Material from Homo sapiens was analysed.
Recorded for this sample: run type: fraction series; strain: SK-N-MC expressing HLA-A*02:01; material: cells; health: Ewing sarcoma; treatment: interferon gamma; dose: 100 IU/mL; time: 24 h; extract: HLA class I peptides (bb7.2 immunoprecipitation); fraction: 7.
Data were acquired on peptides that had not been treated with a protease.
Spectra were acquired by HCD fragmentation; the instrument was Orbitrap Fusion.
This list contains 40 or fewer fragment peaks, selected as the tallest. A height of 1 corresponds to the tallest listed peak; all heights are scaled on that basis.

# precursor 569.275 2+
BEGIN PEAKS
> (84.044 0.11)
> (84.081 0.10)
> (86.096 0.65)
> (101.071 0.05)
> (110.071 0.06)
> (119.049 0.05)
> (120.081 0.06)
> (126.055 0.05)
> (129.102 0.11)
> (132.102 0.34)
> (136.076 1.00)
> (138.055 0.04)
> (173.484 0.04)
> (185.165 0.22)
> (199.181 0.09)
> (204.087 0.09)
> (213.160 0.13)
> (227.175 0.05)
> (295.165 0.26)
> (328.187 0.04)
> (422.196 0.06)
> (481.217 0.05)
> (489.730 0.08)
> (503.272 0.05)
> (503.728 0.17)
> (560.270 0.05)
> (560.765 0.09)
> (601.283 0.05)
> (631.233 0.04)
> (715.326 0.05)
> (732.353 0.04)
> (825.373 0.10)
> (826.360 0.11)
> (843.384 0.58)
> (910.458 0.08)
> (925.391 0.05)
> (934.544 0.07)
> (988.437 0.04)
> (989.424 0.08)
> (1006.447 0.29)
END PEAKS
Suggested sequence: VLDGTDNQYL
ID confidence: firm, 99%
Alternatives: none close
Mods: none
Calculated mass: 1136.5350 Da
Source protein: Huntingtin (HTT, P42858)
Protein positions: 582-591
Species: Homo sapiens
Observed mass: 1136.535 Da
Annotation: 136.08 is Imm-Y | 86.10 is Imm-L/I | 843.38 is b(8) | 132.10 is y(1) | 1006.45 is b(9) | 295.17 is y(2) | 185.17 is a(2) | 213.16 is b(2) | 84.04 is Imm-Q-NH3 | 826.36 is b(8)-NH3 | 825.37 is b(8)-H2O | 560.77 is precursor-NH3^2+ | 989.42 is b(9)-NH3 | 601.28 is b(6) | 715.33 is b(7) | 560.27 is precursor-H2O^2+ | 101.07 is Imm-Q | 925.39 is y(8) | 328.19 is b(3) | 988.44 is b(9)-H2O